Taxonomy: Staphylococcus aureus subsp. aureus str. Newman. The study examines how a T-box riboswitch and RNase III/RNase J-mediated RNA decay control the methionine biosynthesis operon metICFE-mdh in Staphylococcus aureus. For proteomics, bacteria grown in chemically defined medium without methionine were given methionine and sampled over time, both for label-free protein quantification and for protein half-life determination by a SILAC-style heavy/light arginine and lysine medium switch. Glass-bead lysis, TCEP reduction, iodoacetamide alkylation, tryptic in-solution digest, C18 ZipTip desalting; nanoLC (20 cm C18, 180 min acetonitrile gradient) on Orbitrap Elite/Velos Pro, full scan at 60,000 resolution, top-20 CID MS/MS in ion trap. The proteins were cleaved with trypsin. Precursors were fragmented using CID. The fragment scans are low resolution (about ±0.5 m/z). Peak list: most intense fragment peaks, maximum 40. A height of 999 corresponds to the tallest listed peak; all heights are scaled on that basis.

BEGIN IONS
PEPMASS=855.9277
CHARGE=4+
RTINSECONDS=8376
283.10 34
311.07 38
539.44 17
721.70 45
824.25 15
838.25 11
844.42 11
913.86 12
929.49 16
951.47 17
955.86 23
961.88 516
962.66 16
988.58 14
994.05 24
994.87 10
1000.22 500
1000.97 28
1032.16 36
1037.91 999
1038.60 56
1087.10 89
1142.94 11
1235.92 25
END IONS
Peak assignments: y8 at 988.58 | y21(2+) at 1235.92 | y25(3+) at 961.88 | y26(3+) +D at 1000.22 | y27(3+) +I at 1037.91 | b2 +YF at 311.07 | b8 at 951.47 | a2 at 283.10
Possible peptides:
#1 YFIDPTTLGEGGLKEYFENEELIEPFNKK | 90%
Modified residues: none | Formula: C159H234N34O50 | Theoretical neutral mass: 3419.6813 Da | Backbone bonds with an ion: 5 of 28 | From protein: DNA-directed RNA polymerase subunit beta' (rpoC, P60284) | Protein positions: 594-622 | Species: Staphylococcus aureus | Order taken from the database: Y1-F2, P5-L8, G9-E21, L22-K29